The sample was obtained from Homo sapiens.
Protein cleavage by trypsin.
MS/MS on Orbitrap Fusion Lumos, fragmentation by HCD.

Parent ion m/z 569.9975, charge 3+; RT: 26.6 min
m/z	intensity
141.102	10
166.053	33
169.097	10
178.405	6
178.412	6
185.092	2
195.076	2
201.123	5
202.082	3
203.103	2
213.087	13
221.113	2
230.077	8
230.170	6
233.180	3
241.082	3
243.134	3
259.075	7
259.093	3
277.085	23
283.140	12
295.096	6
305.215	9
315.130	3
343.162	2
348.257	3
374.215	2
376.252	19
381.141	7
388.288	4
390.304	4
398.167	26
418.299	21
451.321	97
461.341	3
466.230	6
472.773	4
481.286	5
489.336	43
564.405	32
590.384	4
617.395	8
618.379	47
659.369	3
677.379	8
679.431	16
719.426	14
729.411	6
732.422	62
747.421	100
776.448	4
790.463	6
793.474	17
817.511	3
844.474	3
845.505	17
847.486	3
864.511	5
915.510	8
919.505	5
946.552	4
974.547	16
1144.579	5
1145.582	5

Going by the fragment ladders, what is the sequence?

The uncharged mass of the precursor at m/z 569.9975 (3+) is 1706.971 Da.

The y series is read from the C-terminus and starts from water plus a proton (19.018):
y1 451.321: +432.303 = K(+304.21)
y2 564.405: +113.084 = L/I
y3 679.431: +115.026 = D
y4 793.474: +114.043 = N
y5 864.511: +71.037 = A
Whole peptide (MH+) minus the last y ion: 843.47 = a gap, not read here

Here is the b series, read from the N-terminus and starting from a proton (1.007):
b1 376.252: +375.245 = A with the terminal +304.21
b2 489.336: +113.084 = L/I
b3 618.379: +129.043 = E
b4 747.421: +129.042 = E
b5 844.474: +97.053 = P
b6 915.510: +71.036 = A
b8 1144.579: +229.069 = a mass that would fit D + N
The whole peptide (MH+ - H2O) lies 545.39 above the last b ion, matching a mass that would fit K(+304.21) + L/I

With a calculated mass of 1706.970 Da, [+304.2071]-ALEEPANDIK[+304.2071] is the matched peptide. Telling L from I takes more than these masses.

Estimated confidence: very high, 99%
Fragment matches: 141.102: internal PA-CO | 169.097: internal PA | 202.082: internal ND-CO | 230.077: internal ND | 241.082: internal EE-H2O | 243.134: internal LE | 259.093: internal EE | 283.140: internal PAN | 305.215: tag ion | 343.162: internal NDI | 348.257: a1 | 376.252: b1 | 398.167: internal PAND | 451.321: y1 | 461.341: a2 | 472.773: y6-NH3++ | 481.286: y6++ | 489.336: b2 | 564.405: y2 | 590.384: a3 | 618.379: b3 | 679.431: y3 | 719.426: a4 | 729.411: b4-H2O | 747.421: b4 | 776.448: y4-NH3 | 793.474: y4 | 844.474: b5 | 847.486: y5-NH3 | 864.511: y5 | 915.510: b6 | 1144.579: b8 | 1145.582: b8 M+1